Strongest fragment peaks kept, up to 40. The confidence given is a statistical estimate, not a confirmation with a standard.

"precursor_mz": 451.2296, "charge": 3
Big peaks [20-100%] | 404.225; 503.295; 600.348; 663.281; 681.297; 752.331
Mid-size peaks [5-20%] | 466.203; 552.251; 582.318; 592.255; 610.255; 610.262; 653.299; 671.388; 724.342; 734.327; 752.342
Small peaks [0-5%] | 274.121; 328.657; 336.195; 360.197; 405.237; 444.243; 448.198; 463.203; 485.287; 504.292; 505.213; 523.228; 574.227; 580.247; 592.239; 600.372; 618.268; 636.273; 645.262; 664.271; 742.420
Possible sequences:
  EAHQGSAAPVTQR - 99%
Modified residues: none | Formula: C55H90N20O20 | Precursor mass error: +2.2 ppm | Share of listed intensity explained: 82% | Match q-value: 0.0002 | Order taken from the database: E1-Q4, T11-R13
Fragment annotation: 404.225 = y3, 503.295 = y4, 600.348 = y5, 671.388 = y6, 336.195 = y6 2+, 742.420 = y7, 466.203 = b4, 523.228 = b5, 610.255 = b6, 681.297 = b7, 752.331 = b8, 485.287 = y4-H2O, 448.198 = b4-H2O, 505.213 = b5-H2O, 592.255 = b6-H2O, 663.281 = b7-H2O, 664.271 = b7-NH3, 734.327 = b8-H2O, 653.299 = a7, 724.342 = a8

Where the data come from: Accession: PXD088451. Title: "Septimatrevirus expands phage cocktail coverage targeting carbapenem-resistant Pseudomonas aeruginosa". Proteins were cut into peptides with trypsin. Data were collected on timsTOF HT.